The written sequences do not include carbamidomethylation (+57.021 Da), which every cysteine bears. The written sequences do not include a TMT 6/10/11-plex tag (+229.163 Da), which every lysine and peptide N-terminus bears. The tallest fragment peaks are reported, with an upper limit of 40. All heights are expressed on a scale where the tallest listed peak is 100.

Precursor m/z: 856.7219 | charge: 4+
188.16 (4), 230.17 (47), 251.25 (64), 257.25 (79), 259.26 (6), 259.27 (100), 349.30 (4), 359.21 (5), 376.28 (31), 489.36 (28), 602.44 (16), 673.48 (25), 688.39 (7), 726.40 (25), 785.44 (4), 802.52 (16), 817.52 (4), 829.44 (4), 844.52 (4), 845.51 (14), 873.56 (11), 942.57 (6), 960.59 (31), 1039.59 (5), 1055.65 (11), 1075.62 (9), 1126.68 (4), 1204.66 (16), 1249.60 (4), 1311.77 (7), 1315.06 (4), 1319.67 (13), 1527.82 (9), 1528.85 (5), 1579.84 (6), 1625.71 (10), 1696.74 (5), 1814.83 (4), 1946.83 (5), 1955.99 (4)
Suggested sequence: EKEPIAANTDYGKDEDSAEALLK, 99%
Chemical formula: C139[13C]16H251N31[15N]4O50
Precursor mass error: -0.2 ppm
Organism: Mytilus galloprovincialis
Measured neutral mass: 3422.858 Da
Residues the ladder does not order: K2-E3, A7-N8, T9-D10, Y11-K13
Peak identities:
y(1)+ 376.28
y(2)+ 489.36
y(3)+ 602.44
y(4)+ 673.48
y(5)+ 802.52
y(6)+ 873.56
y(7)+ 960.59
y(8)+ 1075.62
y(9)+ 1204.66
y(10)+ 1319.67
b(1)+ 359.21
b(3)+ 845.51
b(4)+ 942.57
b(5)+ 1055.65
b(6)+ 1126.68
b(8)+ 1311.77
b(10)+ 1527.82
a(3)+ 817.52
cleaved tag 230.17

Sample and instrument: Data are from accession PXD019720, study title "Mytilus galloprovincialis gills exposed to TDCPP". Species: Mytilus galloprovincialis. Conditions of this sample: run type: fraction series; material: gills; mixed conditions: control, solvent control (acetone) and TDCPP 10 µg/L at 7 and 28 days; extract: high pH reversed-phase peptide fraction; fraction: fraction 3. Enzyme used for proteolysis: trypsin. Acquisition instrument: LTQ Orbitrap Elite.